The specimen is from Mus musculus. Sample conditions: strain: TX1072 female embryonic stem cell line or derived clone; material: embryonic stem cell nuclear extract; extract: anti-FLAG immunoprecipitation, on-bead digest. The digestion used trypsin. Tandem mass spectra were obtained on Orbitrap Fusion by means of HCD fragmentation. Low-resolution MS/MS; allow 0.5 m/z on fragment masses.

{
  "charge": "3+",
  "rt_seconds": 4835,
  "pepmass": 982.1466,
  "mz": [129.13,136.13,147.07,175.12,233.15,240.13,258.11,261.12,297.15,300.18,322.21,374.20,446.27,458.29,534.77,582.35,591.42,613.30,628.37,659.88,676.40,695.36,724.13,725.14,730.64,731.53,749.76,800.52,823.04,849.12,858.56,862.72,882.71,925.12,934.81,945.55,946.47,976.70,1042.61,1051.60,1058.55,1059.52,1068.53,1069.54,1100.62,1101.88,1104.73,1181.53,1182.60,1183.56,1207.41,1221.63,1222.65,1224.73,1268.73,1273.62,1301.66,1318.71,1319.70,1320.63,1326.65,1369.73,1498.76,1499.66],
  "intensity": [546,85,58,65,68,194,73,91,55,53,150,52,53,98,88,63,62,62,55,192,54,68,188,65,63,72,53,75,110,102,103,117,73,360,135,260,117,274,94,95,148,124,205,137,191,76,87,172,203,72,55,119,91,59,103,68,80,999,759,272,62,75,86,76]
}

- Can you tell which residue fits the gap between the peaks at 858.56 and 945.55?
  Between the peaks lies a gap of 86.99, matching serine (S), for which the residue mass is 87.03.

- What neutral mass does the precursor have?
  Take the m/z, subtract 1.00728, multiply what remains by 3, and you get 2943.418 Da.

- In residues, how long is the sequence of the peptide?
  24 residues long.

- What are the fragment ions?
  175.12 y1 +R, 322.21 y2 +F, 582.35 y4 +ME, 695.36 y5 +L, 858.56 y6 +Y, 945.55 y7 +S, 1058.55 y8 +L, 1221.63 y9 +Y, 1318.71 y10 +P, 659.88 y10²⁺, 882.71 y14²⁺, 925.12 y22³⁺, 613.30 b6, 1068.53 b9 +YYE, 534.77 b9²⁺, 1181.53 b10 +I, 591.42 b10²⁺, 1268.73 b11 +S, 1369.73 b12 +T, 1498.76 b13 +E, 749.76 b13²⁺, 862.72 b15²⁺ +KP, 676.40 b12-H2O²⁺, 724.13 y11²⁺ or y17³⁺, 136.13 immonium Y, 946.47 y7+i, 1059.52 y8+i, 1069.54 b9+i, 1222.65 y9+i, 1319.70 y10+i, 1499.66 b13+i

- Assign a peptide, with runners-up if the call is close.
  GDGNIRYYEISTEKPYLSYLMEFR
Conf.: 99%

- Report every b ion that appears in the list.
  b6, b9, b10, b11, b12, b13 and b15.

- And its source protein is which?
  Coronin-2B (Coro2b, Q8BH44), residues 291 to 314.

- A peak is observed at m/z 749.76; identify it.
  m/z 749.76, ion b13²⁺, the first 13 residues (GDGNIRYYEISTE), charge 2+.

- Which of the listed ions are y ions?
  y1, y2, y4, y5, y6, y7, y8, y9, y10, y14 and y22.